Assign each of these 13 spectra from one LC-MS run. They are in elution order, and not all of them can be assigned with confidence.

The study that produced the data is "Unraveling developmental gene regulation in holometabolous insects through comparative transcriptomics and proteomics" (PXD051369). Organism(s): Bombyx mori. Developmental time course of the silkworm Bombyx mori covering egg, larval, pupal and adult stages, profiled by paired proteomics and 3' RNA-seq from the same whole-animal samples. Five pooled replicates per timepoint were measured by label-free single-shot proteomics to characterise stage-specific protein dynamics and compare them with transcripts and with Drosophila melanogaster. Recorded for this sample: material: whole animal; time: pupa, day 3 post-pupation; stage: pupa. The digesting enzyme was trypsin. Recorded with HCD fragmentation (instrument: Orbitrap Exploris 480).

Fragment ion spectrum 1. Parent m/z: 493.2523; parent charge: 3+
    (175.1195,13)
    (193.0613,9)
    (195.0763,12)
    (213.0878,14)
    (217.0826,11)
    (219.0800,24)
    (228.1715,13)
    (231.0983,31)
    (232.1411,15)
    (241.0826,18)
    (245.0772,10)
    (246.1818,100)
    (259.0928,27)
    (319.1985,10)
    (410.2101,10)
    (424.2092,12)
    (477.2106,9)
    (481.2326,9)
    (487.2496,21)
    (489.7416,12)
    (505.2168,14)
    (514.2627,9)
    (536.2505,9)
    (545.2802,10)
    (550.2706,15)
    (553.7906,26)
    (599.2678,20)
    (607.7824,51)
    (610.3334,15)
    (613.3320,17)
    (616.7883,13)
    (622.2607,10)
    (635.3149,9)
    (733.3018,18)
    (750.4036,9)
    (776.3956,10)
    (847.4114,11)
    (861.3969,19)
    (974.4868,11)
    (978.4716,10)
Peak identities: 246.1818 y2 +VK, 514.2627 y4 +H(+15.99)D, 613.3320 y5 +V, 978.4716 y8 +NNH, 489.7416 y8++, 553.7906 y9++ +K, 610.3334 y10++ +I, 259.0928 b2 +EE, 616.7883 b10++, 228.1715 y2-H2O, 481.2326 y8-NH3++, 545.2802 y9-NH3++, 241.0826 b2-H2O, 847.4114 b7-H2O, 424.2092 b7-H2O++, 550.2706 b9-H2O++, 607.7824 b10-H2O++, 231.0983 a2, 487.2496 precursor-H2O+++, 505.2168 int. HVH(+15.99)D
Sequence: EEIKNNHVH(+15.99)DVK
Probability: 0.75

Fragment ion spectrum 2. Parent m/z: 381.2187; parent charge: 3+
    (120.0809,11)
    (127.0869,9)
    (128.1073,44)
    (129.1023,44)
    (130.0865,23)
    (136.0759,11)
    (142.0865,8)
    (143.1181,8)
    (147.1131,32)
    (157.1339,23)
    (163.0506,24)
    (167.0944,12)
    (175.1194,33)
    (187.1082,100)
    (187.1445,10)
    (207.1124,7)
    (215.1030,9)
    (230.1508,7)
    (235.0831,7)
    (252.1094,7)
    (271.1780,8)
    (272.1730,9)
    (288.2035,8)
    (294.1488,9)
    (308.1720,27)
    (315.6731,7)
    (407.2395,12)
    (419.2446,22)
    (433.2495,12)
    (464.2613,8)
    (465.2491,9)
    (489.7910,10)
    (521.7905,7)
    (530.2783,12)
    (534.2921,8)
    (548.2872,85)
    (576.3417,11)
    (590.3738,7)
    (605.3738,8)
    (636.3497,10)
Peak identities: 147.1131 y1 +K, 294.1488 y2 +M(+15.99), 465.2491 y7++, 521.7905 y8++ +I, 407.2395 b3 +VIH(+57.02), 129.1023 y1-H2O, 130.0865 y1-NH3, 230.1508 y2-CH4SO, 433.2495 y7-CH4SO++, 489.7910 y8-CH4SO++
Sequence: VIH(+57.02)LTNLM(+15.99)K
Probability: 0.35

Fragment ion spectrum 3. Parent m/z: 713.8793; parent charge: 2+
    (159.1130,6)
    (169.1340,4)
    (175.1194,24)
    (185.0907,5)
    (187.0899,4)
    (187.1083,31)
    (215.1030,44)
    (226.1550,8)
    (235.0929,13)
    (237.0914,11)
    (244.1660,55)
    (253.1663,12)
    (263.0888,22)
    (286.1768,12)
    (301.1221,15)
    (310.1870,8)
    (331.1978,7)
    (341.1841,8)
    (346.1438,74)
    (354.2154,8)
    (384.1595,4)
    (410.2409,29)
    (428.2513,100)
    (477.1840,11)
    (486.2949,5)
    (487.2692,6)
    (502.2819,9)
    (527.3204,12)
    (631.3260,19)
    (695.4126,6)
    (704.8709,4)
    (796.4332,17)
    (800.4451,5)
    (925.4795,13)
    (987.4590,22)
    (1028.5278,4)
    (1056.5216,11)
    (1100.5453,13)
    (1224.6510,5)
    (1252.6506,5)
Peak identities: 175.1194 y1 +R, 502.2819 y4 +MPV, 631.3260 y5 +E, 987.4590 y9, 1100.5453 y10 +L, 796.4332 b7, 925.4795 b8 +E, 1056.5216 b9 +M, 1252.6506 b11 +PV, 354.2154 y3-NH3, 310.1870 b2-NH3, 1028.5278 a9, 1224.6510 a11, 704.8709 precursor-H2O++
Sequence: (+57.02)-IRLPSGDEMPVR
Probability: 0.60

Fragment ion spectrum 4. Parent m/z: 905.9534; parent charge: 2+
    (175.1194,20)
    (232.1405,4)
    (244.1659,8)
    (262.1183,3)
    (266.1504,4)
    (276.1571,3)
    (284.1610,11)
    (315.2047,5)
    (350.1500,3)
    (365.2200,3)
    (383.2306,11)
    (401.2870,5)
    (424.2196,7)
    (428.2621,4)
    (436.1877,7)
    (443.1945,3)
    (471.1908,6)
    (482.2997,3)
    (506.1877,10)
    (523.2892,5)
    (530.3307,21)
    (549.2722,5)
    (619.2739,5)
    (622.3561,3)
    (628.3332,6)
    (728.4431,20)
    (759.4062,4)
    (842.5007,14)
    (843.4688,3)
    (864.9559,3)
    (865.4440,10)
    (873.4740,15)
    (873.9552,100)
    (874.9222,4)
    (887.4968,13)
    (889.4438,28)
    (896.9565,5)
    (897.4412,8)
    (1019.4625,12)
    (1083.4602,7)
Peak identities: 175.1194 y1 +R, 728.4431 y6, 843.4688 y7 +N(+0.98), 1083.4602 b9, 1019.4625 b9-CH4SO, 873.9552 precursor-CH4SO++, 896.9565 precursor-H2O++, 897.4412 precursor-NH3++
Sequence: RGEIMM(+15.99)YAN(+0.98)QQLLAR
Probability: 0.30
Next best: RGEIM(+15.99)MYAN(+0.98)QQLLAR 0.25

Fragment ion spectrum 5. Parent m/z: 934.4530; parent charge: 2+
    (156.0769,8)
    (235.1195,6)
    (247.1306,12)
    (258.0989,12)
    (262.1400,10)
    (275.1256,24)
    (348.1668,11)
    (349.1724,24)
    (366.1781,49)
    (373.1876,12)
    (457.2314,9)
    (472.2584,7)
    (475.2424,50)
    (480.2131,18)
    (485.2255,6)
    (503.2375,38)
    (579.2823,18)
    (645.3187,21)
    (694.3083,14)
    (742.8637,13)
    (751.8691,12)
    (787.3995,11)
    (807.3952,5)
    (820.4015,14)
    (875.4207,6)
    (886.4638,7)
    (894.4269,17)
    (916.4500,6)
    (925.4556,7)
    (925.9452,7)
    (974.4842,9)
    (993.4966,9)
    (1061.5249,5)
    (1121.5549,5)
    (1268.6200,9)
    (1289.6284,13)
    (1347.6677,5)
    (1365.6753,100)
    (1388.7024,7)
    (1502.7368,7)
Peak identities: 262.1400 y2 +DK, 349.1724 y3 +S, 480.2131 y4 +M, 579.2823 y5 +V, 694.3083 y6 +D, 807.3952 y7 +I, 894.4269 y8 +S, 993.4966 y9 +V, 1121.5549 y10 +Q, 1268.6200 y11 +F, 1365.6753 y12 +P, 1502.7368 y13 +H, 751.8691 y13++, 820.4015 y14++ +H, 366.1781 b3 +LN(+0.98)H, 503.2375 b4 +H, 875.4207 b7 +PFQ, 974.4842 b8 +V, 1061.5249 b9 +S, 1289.6284 b11 +ID, 645.3187 b11++, 1388.7024 b12 +V, 1347.6677 y12-H2O, 742.8637 y13-H2O++, 348.1668 b3-H2O, 485.2255 b4-H2O, 475.2424 a4, 925.4556 precursor-H2O++, 925.9452 precursor-NH3++, 235.1195 int. HP, 247.1306 int. HH-CO, 275.1256 int. HH, 373.1876 int. PFQ, 472.2584 int. PFQV
Sequence: LN(+0.98)HHPFQVSIDVMSDK
Probability: 0.95
Modified residues: deamidation on N2

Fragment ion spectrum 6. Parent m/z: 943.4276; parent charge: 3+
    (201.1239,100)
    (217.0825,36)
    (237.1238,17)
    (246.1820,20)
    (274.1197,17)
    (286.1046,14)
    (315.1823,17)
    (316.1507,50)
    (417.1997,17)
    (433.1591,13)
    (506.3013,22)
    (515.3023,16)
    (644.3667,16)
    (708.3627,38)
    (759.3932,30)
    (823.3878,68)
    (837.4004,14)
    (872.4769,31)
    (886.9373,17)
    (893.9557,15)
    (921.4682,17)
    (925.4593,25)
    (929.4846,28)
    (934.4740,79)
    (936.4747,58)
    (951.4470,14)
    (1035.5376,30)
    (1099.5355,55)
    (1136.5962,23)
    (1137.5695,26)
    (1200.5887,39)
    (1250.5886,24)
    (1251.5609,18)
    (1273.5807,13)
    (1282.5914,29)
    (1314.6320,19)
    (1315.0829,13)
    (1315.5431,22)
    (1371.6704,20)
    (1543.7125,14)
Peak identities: 246.1820 y2 +VK, 506.3013 y4 +M(+15.99)L, 708.3627 y6 +SD, 823.3878 y7 +D, 936.4747 y8 +L, 1099.5355 y9 +Y, 1200.5887 y10 +T, 1543.7125 y13 +DDL, 201.1239 b2 +TV, 316.1507 b3 +D, 417.1997 b4 +T, 644.3667 y6-CH4SO, 759.3932 y7-CH4SO, 872.4769 y8-CH4SO, 1035.5376 y9-CH4SO, 217.0825 int. DT, 433.1591 int. DTSE
Sequence: TVDTSEM(+31.99)VMMKDDLTYLDSDM(+15.99)LVK
Probability: 0.15
Next best: TVDTSEMVM(+31.99)MKDDLTYLDSDM(+15.99)LVK 0.15; TVDTSEMVMM(+31.99)KDDLTYLDSDM(+15.99)LVK 0.10

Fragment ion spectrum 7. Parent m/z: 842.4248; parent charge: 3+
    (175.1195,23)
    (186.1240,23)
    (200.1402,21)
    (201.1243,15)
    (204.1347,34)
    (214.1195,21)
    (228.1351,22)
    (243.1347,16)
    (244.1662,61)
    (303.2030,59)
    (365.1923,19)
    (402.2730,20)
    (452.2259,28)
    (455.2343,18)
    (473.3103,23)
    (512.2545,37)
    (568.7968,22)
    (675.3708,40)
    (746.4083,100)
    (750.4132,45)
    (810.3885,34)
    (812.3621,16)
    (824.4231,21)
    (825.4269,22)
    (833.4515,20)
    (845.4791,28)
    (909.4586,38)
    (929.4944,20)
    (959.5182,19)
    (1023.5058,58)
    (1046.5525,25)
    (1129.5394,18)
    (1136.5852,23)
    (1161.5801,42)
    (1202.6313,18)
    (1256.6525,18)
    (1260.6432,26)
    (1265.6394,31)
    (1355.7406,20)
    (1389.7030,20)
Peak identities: -
Sequence: none found

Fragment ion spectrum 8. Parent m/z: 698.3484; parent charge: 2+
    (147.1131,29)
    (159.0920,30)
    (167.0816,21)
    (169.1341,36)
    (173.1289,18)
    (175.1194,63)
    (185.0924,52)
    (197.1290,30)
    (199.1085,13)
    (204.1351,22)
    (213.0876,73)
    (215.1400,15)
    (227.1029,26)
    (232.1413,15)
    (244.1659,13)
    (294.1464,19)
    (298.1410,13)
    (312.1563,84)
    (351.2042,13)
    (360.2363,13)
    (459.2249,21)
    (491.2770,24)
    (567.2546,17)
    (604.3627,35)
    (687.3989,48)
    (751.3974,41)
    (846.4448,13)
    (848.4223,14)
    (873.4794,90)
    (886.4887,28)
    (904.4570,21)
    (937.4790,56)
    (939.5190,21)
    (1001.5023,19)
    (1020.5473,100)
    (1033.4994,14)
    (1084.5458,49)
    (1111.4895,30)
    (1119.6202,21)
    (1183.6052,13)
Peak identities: 175.1194 y1 +R, 360.2363 y2 +K(+57.02), 491.2770 y3 +M, 604.3627 y4 +I, 751.3974 y5 +M(+15.99), 937.4790 y6 +W, 1084.5458 y7 +F, 1183.6052 y8 +V, 213.0876 b2 +DP, 312.1563 b3 +V, 459.2249 b4 +F, 687.3989 y5-CH4SO, 873.4794 y6-CH4SO, 1020.5473 y7-CH4SO, 1119.6202 y8-CH4SO, 294.1464 b3-H2O, 185.0924 a2, 169.1341 int. PV-CO, 197.1290 int. PV, 159.0920 imm W
Sequence: DPVFWM(+15.99)IMK(+57.02)R
Probability: 0.75

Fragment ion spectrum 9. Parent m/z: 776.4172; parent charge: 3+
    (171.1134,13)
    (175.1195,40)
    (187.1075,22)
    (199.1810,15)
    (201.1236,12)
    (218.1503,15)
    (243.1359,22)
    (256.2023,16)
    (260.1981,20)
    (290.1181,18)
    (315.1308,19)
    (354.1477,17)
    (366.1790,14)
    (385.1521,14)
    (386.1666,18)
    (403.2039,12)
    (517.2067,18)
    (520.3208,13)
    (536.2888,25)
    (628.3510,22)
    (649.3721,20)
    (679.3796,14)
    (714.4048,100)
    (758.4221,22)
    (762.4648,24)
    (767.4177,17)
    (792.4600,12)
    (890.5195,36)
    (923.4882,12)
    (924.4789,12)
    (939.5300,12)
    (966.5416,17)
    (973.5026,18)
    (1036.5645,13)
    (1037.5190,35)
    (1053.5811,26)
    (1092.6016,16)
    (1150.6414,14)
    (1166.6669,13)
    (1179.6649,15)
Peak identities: 218.1503 y2 +AK, 1092.6016 y9, 171.1134 b1 +(+57.02)-L, 536.2888 b4 +LDH, 649.3721 b5 +I, 762.4648 b6 +L, 890.5195 b7 +Q, 201.1236 y2-NH3, 256.2023 a2, 366.1790 int. LDH
Sequence: (+57.02)-LLDHILQPTM(+15.99)FEDIKEIAK
Probability: 0.20
Next best: LLDH(+57.02)ILQPTM(+15.99)FEDIKEIAK 0.15

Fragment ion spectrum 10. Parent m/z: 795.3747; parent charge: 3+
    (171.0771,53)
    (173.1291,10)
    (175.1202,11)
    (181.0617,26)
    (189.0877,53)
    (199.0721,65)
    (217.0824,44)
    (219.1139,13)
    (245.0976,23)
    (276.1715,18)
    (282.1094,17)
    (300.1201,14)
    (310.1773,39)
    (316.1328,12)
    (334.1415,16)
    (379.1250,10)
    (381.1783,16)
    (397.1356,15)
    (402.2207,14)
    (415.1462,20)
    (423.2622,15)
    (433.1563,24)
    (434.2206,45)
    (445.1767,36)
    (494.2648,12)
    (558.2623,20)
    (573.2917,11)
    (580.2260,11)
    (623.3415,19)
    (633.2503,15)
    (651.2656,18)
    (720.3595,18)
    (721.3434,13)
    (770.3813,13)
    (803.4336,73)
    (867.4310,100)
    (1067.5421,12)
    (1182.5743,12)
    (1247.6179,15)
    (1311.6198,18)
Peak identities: 310.1773 y2 +YK, 423.2622 y3 +I, 623.3415 y5 +AE, 770.3813 y6 +M(+15.99), 867.4310 y7 +P, 434.2206 y7++, 1067.5421 y9 +SL, 1182.5743 y10 +D, 1311.6198 y11 +E, 720.3595 y12++ +K, 217.0824 b2 +(+42.01)-SS, 433.1563 b4 +TD, 580.2260 b5 +F, 651.2656 b6 +A, 803.4336 y7-CH4SO, 402.2207 y7-CH4SO++, 1247.6179 y11-CH4SO, 199.0721 b2-H2O, 300.1201 b3-H2O, 415.1462 b4-H2O, 633.2503 b6-H2O, 189.0877 a2, 219.1139 int. FA, 245.0976 int. PM(+15.99), 276.1715 int. FK, 316.1328 int. PM(+15.99)A, 334.1415 int. DFA, 445.1767 int. PM(+15.99)AE, 558.2623 int. PM(+15.99)AEI
Sequence: (+42.01)-SSTDFAFFKEDSLPM(+15.99)AEIYK
Probability: 0.90
Modified residues: acetylation on the N-terminus and oxidation on M15

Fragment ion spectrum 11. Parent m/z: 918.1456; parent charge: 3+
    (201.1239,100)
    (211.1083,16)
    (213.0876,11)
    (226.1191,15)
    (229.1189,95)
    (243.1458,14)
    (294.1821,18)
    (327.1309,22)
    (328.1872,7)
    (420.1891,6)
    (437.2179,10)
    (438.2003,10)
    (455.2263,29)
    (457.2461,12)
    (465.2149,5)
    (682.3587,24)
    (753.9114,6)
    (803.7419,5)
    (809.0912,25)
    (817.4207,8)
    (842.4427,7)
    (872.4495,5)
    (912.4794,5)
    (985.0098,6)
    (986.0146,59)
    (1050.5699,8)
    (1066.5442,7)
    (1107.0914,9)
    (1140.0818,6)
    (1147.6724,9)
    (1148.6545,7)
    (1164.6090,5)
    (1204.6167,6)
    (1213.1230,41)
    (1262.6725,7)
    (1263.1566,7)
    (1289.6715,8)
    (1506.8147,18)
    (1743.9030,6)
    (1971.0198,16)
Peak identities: 294.1821 y2 +FK, 457.2461 y3 +Y, 682.3587 y5 +PQ, 1147.6724 y9, 1506.8147 y12 +PFD, 753.9114 y12++, 1971.0198 y16, 986.0146 y16++, 1107.0914 y18++ +NK, 1213.1230 y20++ +PD, 229.1189 b2 +(+42.01)-SV, 328.1872 b3 +V, 1204.6167 y20-NH3++, 211.1083 b2-H2O, 1140.0818 b20-NH3++, 201.1239 a2, 213.0876 int. PD, 226.1191 int. PQ, 243.1458 int. NK, 327.1309 int. PDN, 455.2263 int. PDNK, 465.2149 int. PFGY
Sequence: (+42.01)-SVVPDNKPFGYPFDRPVLPQYFK
Probability: 0.85
Modified residues: acetylation on the N-terminus

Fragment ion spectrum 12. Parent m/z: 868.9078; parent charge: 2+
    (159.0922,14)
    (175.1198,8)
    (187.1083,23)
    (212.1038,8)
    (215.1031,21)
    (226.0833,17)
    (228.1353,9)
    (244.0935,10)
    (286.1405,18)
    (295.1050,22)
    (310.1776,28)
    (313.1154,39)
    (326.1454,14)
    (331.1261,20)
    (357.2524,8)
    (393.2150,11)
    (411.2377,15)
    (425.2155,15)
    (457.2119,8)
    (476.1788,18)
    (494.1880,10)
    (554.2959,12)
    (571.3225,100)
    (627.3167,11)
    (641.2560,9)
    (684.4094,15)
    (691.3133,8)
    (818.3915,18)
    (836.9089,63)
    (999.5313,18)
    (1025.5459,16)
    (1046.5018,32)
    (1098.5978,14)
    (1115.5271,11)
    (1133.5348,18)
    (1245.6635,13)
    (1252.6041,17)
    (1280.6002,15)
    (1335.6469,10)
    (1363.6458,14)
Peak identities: 310.1776 y2 +YK, 457.2119 y3 +M(+15.99), 691.3133 y5 +SF, 411.2377 b3 +(+26.02)-RLD, 818.3915 b6 +MFE, 1046.5018 b8 +LD, 1133.5348 b9 +S, 1280.6002 b10 +F, 393.2150 y3-CH4SO, 627.3167 y5-CH4SO, 1115.5271 b9-H2O, 1363.6458 b11-CH4SO, 1252.6041 a10, 836.9089 precursor-CH4SO++
Sequence: (+26.02)-RLDMFELDSFM(+15.99)YK
Probability: 0.75

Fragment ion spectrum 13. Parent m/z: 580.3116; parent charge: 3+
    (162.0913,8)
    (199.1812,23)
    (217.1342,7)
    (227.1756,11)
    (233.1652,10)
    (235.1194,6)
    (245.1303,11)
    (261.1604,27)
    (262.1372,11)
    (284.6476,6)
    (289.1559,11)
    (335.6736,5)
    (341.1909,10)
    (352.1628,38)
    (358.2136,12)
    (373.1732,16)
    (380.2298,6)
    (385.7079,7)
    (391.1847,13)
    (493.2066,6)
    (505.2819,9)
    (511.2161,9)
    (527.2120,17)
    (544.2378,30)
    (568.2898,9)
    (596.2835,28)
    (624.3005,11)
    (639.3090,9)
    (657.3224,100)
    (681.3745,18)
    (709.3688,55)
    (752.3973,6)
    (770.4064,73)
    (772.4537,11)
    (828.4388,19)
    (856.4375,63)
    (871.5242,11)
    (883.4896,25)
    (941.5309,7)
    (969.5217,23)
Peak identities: 262.1372 y2 +DK, 391.1847 y3 +E, 544.2378 y4 +H(+15.99), 657.3224 y5 +L, 770.4064 y6 +I, 385.7079 y6++, 883.4896 y7 +L, 352.1628 b3 +VDH, 596.2835 b5 +PF, 709.3688 b6 +L, 856.4375 b7 +F, 969.5217 b8 +L, 373.1732 y3-H2O, 527.2120 y4-NH3, 639.3090 y5-H2O, 752.3973 y6-H2O, 568.2898 a5, 681.3745 a6, 828.4388 a7, 941.5309 a8, 199.1812 int. LI-CO, 217.1342 int. PF-CO, 227.1756 int. LI, 233.1652 int. FL-CO, 235.1194 int. HP, 245.1303 int. PF, 261.1604 int. FL, 358.2136 int. PFL, 380.2298 int. ILH(+15.99), 505.2819 int. PFLF, 511.2161 int. LH(+15.99)ED
Sequence: VDHPFLFLILH(+15.99)EDK
Probability: 0.90
Modified residues: oxidation on H11